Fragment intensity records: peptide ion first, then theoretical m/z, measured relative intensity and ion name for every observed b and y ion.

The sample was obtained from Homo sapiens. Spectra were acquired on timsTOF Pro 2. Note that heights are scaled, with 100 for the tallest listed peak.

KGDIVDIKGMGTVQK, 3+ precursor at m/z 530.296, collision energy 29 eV
275.171 21 y2
301.151 22 b3
374.240 15 y3
414.235 13 b4
424.737 65 y8(2+)
463.769 25 b9(2+)
481.279 52 y9(2+)
513.303 34 b5
529.289 38 b10(2+)
532.309 19 y5
538.792 28 y10(2+)
588.326 31 y11(2+)
608.324 23 b12(2+)
628.330 96 b6
644.868 31 y12(2+)
657.858 46 b13(2+)
663.349 37 y6
702.382 4 y13(2+)
720.371 100 y7
721.887 25 b14(2+)
730.893 20 y14(2+)
741.414 23 b7
848.466 22 y8
869.509 16 b8
961.550 15 y9
1076.577 10 y10
1314.709 6 b13

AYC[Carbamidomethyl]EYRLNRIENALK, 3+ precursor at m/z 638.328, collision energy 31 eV
260.197 65 y2
445.277 50 y4
687.404 51 y6
695.402 52 y11(2+)
734.854 36 b11(2+)
759.923 23 y12(2+)
791.875 46 b12(2+)
827.394 31 b13(2+)
839.938 35 y13(2+)
883.936 100 b14(2+)
956.429 13 b7

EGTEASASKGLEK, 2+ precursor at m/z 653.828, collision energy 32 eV
417.162 81 b4
446.261 100 y4
488.199 24 b5
732.425 72 y7
819.457 49 y8
890.494 64 y9
1019.537 74 y10

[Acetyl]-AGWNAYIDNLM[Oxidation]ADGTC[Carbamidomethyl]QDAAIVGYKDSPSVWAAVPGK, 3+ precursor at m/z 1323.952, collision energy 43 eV
301.187 83 y3
357.156 67 b3
471.293 43 y5
542.236 100 b5
705.299 52 b6
781.404 96 y15(2+)
818.383 52 b7
830.938 61 y16(2+)
958.517 59 y19(2+)
1011.562 44 y10
1160.537 42 b10
1239.110 61 y24(2+)
1296.624 38 y25(2+)
1307.573 23 b11
1332.142 35 y26(2+)
1378.610 42 b12
1405.660 63 y27(2+)
1436.631 34 b26(2+)
1576.737 47 y30(2+)
1660.869 45 y16

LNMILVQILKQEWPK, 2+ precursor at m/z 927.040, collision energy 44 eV
244.166 37 y2
359.175 57 b3
430.245 34 y3
472.259 100 b4
559.287 21 y4
585.343 29 b5
687.346 22 y5
815.441 41 y6
925.554 32 b8
928.525 35 y7
1038.638 31 b9
1041.609 18 y8
1169.668 24 y9
1268.736 24 y10
1381.820 46 y11
1494.904 15 y12
1609.913 25 b13

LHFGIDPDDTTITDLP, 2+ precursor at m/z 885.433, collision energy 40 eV
229.155 74 y2
398.219 66 b3
445.229 100 y4
455.240 68 b4
568.324 53 b5
683.351 75 b6
895.431 35 b8
1010.458 47 b9
1111.505 41 b10
1212.553 48 b11
1325.637 35 b12
1541.712 61 b14
1654.796 30 b15

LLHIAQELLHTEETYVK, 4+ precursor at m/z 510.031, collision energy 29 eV
364.234 41 b3
503.746 100 y8(2+)
548.355 29 b5
560.288 64 y9(2+)
639.335 52 y5
768.377 24 y6
805.457 12 b7
837.441 21 y14(2+)
1006.484 43 y8

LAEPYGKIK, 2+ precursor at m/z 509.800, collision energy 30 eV
314.171 45 b3
388.292 23 y3
411.224 20 b4
445.313 34 y4
608.377 39 y5
705.429 100 y6
759.404 24 b7
834.472 40 y7
872.488 20 b8
905.509 16 y8

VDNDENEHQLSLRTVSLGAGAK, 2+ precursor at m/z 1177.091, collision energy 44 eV
816.301 23 b7
953.360 58 b8
1072.647 85 y11
1081.418 94 b9
1272.763 100 y13

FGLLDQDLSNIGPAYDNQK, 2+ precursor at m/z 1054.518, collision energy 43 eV
504.241 68 y4
546.292 61 b5
667.305 50 y5
674.351 63 b6
789.378 32 b7
835.394 61 y7
892.416 100 y8
902.462 48 b8
1005.500 47 y9
1103.537 54 b10
1206.575 16 y11
1216.621 59 b11
1273.642 37 b12
1434.686 44 y13
1562.745 13 y14
1677.771 7 y15